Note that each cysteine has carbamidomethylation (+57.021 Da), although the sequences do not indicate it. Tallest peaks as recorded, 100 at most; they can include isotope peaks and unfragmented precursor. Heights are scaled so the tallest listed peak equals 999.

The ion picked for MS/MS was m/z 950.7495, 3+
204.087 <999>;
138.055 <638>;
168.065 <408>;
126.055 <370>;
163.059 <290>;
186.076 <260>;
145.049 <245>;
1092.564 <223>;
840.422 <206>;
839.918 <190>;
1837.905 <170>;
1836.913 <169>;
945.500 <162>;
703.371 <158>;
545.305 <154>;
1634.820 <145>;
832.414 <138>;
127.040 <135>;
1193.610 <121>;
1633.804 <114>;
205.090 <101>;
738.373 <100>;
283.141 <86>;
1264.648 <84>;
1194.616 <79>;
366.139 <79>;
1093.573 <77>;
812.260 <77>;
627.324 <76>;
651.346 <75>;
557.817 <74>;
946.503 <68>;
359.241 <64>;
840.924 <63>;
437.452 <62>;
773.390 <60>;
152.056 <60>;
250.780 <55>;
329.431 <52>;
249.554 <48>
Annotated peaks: none made
Candidate peptides: no confident match

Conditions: Conditions of this sample: strain: CEA10; material: resting conidia. enzyme=trypsin. The mass spectrometer used for acquisition was Q Exactive.